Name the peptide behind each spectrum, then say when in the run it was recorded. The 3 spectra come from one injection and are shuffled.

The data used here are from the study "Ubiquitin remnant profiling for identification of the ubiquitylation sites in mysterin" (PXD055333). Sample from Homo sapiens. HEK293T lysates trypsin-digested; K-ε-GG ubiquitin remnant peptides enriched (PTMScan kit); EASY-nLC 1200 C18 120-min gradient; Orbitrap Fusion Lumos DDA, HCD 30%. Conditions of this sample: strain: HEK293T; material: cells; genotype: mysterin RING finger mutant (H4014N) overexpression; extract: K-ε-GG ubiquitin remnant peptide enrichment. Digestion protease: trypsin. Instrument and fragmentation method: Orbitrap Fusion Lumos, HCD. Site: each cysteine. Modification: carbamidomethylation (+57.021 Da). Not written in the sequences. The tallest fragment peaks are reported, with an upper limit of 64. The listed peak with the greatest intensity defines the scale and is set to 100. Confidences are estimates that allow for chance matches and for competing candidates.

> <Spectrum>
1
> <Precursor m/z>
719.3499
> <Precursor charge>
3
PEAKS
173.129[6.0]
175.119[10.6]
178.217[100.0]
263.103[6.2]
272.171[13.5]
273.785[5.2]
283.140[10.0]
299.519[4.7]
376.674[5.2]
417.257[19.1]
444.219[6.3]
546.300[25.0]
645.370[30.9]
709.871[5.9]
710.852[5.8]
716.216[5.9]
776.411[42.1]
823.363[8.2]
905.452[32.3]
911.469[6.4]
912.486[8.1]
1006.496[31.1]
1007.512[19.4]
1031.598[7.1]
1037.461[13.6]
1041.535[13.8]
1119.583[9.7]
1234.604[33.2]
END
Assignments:
| m/z | ion |
|---|---|
| 175.119 | y1 |
| 263.103 | FD internal |
| 417.257 | y2 |
| 444.219 | y6-H2O 2+ |
| 546.300 | y3 |
| 645.370 | y4 |
| 776.411 | y5 |
| 823.363 | b7 |
| 905.452 | y6 |
| 1006.496 | y7 |
| 1037.461 | b9 |
| 1119.583 | y8 |
| 1234.604 | y9 |
Possible identities: {"LGFDENFVDLTEMVEK(gg)R": "99%"}
Recorded at 92.3 min

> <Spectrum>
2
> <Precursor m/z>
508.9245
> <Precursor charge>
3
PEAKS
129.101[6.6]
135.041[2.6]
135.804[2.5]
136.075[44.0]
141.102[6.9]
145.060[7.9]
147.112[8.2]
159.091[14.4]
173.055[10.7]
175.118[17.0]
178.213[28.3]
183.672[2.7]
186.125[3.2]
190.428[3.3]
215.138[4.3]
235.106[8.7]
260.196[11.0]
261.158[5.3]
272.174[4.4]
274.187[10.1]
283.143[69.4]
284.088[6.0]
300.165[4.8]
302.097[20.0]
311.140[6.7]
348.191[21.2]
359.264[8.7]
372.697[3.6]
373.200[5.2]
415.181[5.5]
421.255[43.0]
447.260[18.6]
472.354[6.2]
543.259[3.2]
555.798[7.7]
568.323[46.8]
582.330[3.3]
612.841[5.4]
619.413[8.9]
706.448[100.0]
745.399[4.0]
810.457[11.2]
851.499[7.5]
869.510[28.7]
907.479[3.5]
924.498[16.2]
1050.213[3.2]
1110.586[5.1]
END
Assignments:
| m/z | ion |
|---|---|
| 145.060 | a2 |
| 159.091 | immonium W |
| 173.055 | b2 |
| 175.118 | y1 |
| 274.187 | y2 |
| 284.088 | b3-H2O |
| 302.097 | b3 |
| 415.181 | b4 |
| 421.255 | y3 |
| 555.798 | y7 2+ |
| 568.323 | y4 |
| 810.457 | y5 |
| 907.479 | y6-NH3 |
| 924.498 | y6 |
| 1110.586 | y7 |
Possible identities: {"DGELWNK(gg)FFVR": "99%"}
Recorded at 82.5 min

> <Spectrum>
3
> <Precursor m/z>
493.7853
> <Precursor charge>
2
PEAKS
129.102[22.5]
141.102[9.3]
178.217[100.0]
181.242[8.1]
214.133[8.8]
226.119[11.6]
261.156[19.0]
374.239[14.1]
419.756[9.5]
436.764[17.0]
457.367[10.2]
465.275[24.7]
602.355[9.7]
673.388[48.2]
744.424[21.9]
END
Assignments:
| m/z | ion |
|---|---|
| 129.102 | y1-H2O |
| 261.156 | y2 |
| 374.239 | y3 |
| 602.355 | y5 |
| 673.388 | y6 |
| 744.424 | y7 |
Possible identities: {"K(gg)AAEVLNK": "99%"}
Recorded at 30.1 min